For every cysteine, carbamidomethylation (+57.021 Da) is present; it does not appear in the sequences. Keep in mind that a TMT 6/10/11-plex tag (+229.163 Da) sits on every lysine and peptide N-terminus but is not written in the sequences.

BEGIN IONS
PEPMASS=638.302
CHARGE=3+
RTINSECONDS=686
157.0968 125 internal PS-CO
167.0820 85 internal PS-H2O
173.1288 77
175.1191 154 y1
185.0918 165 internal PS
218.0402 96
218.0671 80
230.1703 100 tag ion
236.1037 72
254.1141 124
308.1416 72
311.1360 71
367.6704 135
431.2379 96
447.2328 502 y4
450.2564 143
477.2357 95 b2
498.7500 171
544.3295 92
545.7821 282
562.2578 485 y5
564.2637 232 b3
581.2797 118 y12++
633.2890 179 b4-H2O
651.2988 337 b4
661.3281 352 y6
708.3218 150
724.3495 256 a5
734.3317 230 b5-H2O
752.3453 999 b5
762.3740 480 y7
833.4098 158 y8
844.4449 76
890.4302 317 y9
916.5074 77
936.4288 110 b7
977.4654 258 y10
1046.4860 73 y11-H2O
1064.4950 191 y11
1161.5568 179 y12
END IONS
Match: SCSSTPSSGATVDSGQR
Confidence: 0.99
Calculated mass: 1911.8795 Da; Observed mass: 1911.884 Da; Order not shown by the fragments: S1-C2, S14-Q16

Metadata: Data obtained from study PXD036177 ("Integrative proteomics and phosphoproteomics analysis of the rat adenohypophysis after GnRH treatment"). The sample was taken from Rattus norvegicus. Conditions of this sample: material: adenohypophysis; multiplexed conditions: negative control and GnRH (gonadorelin) treated. Digestion: trypsin. Acquired on Q Exactive HF with HCD.